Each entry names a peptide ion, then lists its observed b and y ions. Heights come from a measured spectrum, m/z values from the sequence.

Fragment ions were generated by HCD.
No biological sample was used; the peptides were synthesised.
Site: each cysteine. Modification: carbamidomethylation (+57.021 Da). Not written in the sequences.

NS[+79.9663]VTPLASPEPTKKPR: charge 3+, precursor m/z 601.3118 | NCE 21
282.05 5 b2
363.73 2 y6²⁺
381.12 3 b3
476.78 3 y8²⁺
482.16 9 b4
520.30 10 y9²⁺
555.82 7 y10²⁺
612.36 2 y11²⁺
660.89 100 y12²⁺
711.41 55 y13²⁺
760.94 12 y14²⁺
763.34 1 b7
844.44 2 y15²⁺
952.56 1 y8

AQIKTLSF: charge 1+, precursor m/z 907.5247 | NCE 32
200.10 100 b2
253.12 3 y2
313.19 34 b3
441.28 11 b4
467.25 2 y4
542.33 45 b5
595.34 31 y5
655.41 19 b6
708.43 10 y6
742.45 8 b7

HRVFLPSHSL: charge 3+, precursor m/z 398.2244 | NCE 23
110.07 24 imm(H)
132.10 10 y1
219.13 28 y2
270.66 31 b4²⁺
327.20 59 b5²⁺
356.19 7 y3
375.72 7 b6²⁺
419.24 14 b7²⁺
443.22 7 y4
487.77 14 b8²⁺
528.30 3 y9²⁺
531.29 10 b9²⁺
540.28 100 y5
653.39 24 b5
837.47 14 b7

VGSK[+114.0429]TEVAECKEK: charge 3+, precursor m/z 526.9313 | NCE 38
147.11 13 y1
157.10 21 b2
276.16 12 y2
382.68 14 y6²⁺
404.25 27 y3
564.28 54 y4
587.31 7 b5
668.33 8 y10²⁺
693.32 49 y5
711.85 16 y11²⁺
716.36 38 b6
740.36 16 y12²⁺
764.36 100 y6
863.43 39 y7
992.47 24 y8
1093.52 36 y9

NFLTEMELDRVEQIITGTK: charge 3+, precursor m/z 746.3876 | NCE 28
147.11 2 y1
262.12 27 b2
305.18 2 y3
375.20 22 b3
406.23 7 y4
476.25 3 b4
519.31 4 y5
572.84 2 y10²⁺
605.29 1 b5
630.35 3 y11²⁺
632.40 2 y6
686.89 6 y12²⁺
751.41 8 y13²⁺
760.46 1 y7
816.93 21 y14²⁺
881.46 24 y15²⁺
889.50 2 y8
931.98 100 y16²⁺
988.52 100 y17²⁺
1062.06 3 y18²⁺
1144.67 2 y10